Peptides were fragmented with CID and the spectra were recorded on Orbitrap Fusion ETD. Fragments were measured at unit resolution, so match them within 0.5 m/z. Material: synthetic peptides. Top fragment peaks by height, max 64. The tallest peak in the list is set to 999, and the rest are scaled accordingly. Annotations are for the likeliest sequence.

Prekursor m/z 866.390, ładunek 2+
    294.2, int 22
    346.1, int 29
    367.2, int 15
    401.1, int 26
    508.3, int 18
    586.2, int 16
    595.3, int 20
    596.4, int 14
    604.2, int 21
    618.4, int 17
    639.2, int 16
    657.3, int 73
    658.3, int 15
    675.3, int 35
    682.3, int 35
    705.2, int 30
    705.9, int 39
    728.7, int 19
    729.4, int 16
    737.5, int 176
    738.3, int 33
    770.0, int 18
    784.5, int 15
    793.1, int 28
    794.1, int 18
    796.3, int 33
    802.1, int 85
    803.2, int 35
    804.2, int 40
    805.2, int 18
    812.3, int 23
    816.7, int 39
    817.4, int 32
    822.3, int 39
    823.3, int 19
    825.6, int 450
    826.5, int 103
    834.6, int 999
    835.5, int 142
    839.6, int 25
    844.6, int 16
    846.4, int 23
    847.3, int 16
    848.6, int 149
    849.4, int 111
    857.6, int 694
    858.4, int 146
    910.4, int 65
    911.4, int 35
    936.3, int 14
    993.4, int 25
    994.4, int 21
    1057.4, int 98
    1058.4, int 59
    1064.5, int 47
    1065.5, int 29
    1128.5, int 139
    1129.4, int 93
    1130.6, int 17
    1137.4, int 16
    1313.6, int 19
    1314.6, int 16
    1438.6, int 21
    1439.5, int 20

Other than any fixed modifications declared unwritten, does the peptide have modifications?
Yes, the following: carbamidomethylation on C3 and oxidation on M14.

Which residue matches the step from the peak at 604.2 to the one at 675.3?
The gap comes to 71.1. The residue that fits is alanine (A), residue mass 71.0.

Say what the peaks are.
- y2 +M(ox)K, 294.2
- y4 +TL, 508.3
- y5 +S, 595.3
- y6 +S, 682.3
- y7 +N, 796.3
- y8 +N, 910.4
- y9 +F, 1057.4
- y10 +A, 1128.5
- y13 2+ +C(cam)GK, 737.5
- y14 2+ +E, 802.1
- b5, 604.2
- b6 +A, 675.3
- b7 +F, 822.3
- b10 +NNS, 1137.4
- b13 +STL, 1438.6
- b3-H2O, 401.1
- b5-H2O, 586.2
- b7-H2O, 804.2
- precursor-H2O 2+, 857.6
- b7 iso1, 823.3
- y8 iso1, 911.4
- y9 iso1, 1058.4
- y10 iso1, 1129.4
- b13 iso1, 1439.5

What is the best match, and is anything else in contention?
EEC(cam)GKAFNNSSTLM(ox)K
How sure: secure, 99%

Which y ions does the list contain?
y2, y4, y5, y6, y7, y8, y9, y10, y13 and y14.